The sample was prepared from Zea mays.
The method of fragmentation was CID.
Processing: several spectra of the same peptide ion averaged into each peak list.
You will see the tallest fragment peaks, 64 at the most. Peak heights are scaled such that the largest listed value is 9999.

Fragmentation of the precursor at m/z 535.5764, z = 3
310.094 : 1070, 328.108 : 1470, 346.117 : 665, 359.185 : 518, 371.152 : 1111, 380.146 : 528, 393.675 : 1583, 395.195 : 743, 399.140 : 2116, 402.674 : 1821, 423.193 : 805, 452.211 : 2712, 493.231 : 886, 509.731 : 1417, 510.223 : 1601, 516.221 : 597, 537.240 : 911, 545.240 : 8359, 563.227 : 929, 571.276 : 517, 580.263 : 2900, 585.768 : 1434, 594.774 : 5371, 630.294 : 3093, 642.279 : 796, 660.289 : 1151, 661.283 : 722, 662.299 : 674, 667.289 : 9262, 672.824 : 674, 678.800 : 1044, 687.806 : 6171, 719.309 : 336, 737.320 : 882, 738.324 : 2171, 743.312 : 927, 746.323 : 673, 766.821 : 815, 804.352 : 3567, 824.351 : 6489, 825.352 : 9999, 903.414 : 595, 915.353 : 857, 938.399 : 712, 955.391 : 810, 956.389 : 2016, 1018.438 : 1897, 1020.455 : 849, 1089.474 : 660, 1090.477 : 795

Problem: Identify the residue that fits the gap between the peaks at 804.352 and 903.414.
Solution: Observed difference: 99.062. Matching residue: valine (V). Residue mass: 99.068.

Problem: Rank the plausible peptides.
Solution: ETDAVADVHSSGSSSR
ID confidence: secure

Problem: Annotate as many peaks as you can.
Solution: b3-H2O 328.11 | b3 346.12 | y8-H2O^2+ 393.68 | b4-H2O 399.14 | y8^2+ 402.67 | internal ADVH 423.19 | y9^2+ 452.21 | y5 493.23 | y10^2+ 509.73 | b5 516.22 | y11^2+ 545.24 | y6-NH3 563.23 | y6 580.26 | y12-H2O^2+ 585.77 | y12^2+ 594.77 | y13^2+ 630.29 | y7 667.29 | y14-H2O^2+ 678.80 | y14^2+ 687.81 | y15^2+ 738.32 | y8 804.35 | y9 903.41 | b9 938.40 | y10 1018.44 | y11 1089.47 | y11 iso1 1090.48